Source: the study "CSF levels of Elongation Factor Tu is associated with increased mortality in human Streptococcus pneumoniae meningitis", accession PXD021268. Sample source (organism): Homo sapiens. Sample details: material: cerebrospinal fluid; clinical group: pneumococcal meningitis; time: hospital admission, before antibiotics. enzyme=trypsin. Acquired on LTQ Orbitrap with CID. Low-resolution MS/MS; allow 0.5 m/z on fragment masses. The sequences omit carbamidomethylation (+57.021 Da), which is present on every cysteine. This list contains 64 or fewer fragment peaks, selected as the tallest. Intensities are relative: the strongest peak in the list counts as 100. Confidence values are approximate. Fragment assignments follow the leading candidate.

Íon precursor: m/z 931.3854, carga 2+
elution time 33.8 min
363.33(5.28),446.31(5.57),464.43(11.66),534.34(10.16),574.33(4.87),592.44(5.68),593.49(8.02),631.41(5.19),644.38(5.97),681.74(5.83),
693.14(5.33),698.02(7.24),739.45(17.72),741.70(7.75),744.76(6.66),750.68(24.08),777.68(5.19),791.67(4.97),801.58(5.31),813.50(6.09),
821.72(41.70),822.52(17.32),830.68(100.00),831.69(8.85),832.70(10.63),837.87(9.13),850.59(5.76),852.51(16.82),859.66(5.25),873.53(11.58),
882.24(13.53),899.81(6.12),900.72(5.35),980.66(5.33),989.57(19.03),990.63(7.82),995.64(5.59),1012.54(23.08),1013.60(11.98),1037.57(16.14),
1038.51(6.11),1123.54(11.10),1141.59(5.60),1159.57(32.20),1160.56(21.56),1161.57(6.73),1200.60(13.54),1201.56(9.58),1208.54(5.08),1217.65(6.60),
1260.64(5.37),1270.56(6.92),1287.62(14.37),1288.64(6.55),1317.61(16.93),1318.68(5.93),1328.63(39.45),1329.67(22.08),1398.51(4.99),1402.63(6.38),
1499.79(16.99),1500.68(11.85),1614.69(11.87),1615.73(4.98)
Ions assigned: 464.43 = y4, 592.44 = y5 +Q, 739.45 = y6 +F, 852.51 = y7 +L, 1012.54 = y8 +C, 1159.57 = y9 +F, 1287.62 = y10 +K, 644.38 = y10++, 1402.63 = y11 +D, 1499.79 = y12 +P, 750.68 = y12++, 830.68 = y13++ +C, 1123.54 = b9, 1270.56 = b10 +F, 1398.51 = b11 +Q, 1614.69 = b13 +SE, 446.31 = y4-H2O, 574.33 = y5-H2O, 995.64 = y8-NH3, 1141.59 = y9-H2O, 821.72 = y13-H2O++, 1013.60 = y8 isotope, 1160.56 = y9 isotope, 1288.64 = y10 isotope, 1500.68 = y12 isotope, 1615.73 = b13 isotope
Peptide call: SDCPDKFCLFQSETK (prob. 99%)
Mods: only the fixed ones | Theoretical neutral mass: 1860.8022 Da | Error: -24.7 ppm | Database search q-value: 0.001 | Protein match: Lactotransferrin (LTF, P02788) | Location: 644-658 | Protein's organism: Homo sapiens | Measured neutral mass: 1860.756 Da | Cleavage: one end was not made by the enzyme